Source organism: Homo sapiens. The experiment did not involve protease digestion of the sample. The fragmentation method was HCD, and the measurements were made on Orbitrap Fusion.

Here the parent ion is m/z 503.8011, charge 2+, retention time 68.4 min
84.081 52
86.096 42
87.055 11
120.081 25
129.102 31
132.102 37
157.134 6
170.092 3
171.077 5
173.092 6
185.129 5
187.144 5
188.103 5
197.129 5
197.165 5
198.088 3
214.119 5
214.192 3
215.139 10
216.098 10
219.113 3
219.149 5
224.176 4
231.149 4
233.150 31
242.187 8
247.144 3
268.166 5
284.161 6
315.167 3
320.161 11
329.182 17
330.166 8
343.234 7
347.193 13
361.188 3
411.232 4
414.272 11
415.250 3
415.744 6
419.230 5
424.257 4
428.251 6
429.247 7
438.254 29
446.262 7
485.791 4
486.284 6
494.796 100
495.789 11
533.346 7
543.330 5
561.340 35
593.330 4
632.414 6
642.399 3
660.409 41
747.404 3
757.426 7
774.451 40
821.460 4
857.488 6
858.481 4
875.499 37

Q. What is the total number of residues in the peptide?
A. A total of 9 residues.

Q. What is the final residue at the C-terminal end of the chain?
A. The residue is leucine or isoleucine (L/I).

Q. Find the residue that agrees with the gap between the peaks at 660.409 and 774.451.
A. Peak-to-peak difference 114.042; matches asparagine (N), residue mass 114.043.

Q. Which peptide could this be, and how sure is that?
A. KLTAFVNTL
Estimated confidence: 99%

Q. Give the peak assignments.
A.
132.102	y1
233.150	y2
347.193	y3
446.262	y4
593.330	y5
242.187	b2
343.234	b3
414.272	b4
561.340	b5
660.409	b6
774.451	b7
875.499	b8
438.254	b8 2+
215.139	y2-H2O
329.182	y3-H2O
330.166	y3-NH3
428.251	y4-H2O
747.404	y7-H2O
224.176	b2-H2O
543.330	b5-H2O
642.399	b6-H2O
757.426	b7-NH3
857.488	b8-H2O
858.481	b8-NH3
429.247	b8-H2O 2+
214.192	a2
533.346	a5
632.414	a6
494.796	prec-H2O 2+
173.092	internal-TA
188.103	internal-NT-CO
198.088	internal-NT-H2O
214.119	internal-VN
216.098	internal-NT
219.113	internal-AF
219.149	internal-FV-CO
247.144	internal-FV
315.167	internal-VNT
320.161	internal-TAF
361.188	internal-FVN
419.230	internal-TAFV
84.081	immonium K-NH3
86.096	immonium L/I
87.055	immonium N
120.081	immonium F